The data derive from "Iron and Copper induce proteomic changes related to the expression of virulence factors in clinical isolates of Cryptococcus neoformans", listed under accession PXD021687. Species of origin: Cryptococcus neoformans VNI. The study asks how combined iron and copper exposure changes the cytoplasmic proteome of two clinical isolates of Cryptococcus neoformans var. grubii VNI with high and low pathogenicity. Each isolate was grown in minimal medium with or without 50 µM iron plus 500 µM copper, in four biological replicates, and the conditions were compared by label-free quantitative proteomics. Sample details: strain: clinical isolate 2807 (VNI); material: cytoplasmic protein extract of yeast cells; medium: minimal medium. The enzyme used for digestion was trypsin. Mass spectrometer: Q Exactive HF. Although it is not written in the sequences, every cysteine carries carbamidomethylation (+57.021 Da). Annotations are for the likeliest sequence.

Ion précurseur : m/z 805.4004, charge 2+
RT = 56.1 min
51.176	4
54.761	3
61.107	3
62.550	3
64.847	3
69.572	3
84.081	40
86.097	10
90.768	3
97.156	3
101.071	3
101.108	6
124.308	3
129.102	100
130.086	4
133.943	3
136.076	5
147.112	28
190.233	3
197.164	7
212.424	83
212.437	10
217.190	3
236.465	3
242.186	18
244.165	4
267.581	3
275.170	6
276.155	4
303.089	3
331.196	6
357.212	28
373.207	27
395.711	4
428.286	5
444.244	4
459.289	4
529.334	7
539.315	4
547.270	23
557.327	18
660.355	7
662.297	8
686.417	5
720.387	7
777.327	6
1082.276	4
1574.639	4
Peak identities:
- y(1), 147.112
- y(2), 276.155
- y(3), 373.207
- y(5), 547.270
- y(6), 662.297
- y(7), 777.327
- b(2), 242.186
- b(3), 357.212
- b(4), 444.244
- b(5), 557.327
- b(6), 720.387
- y(1)-H2O, 129.102
- y(1)-NH3, 130.086
- b(5)-H2O, 539.315
- a(1), 101.108
- a(5), 529.334
- immonium K-NH3, 84.081
- immonium L/I, 86.097
- immonium Y, 136.076
Candidate peptides:
1) KIDSLYLDDSSPEK | 0.99
Formula: C70H112N16O27
Monoisotopic mass: 1608.7883 Da
Explained intensity: 63%
Bonds covered: 11 of 13
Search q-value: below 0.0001
Taxon: Cryptococcus neoformans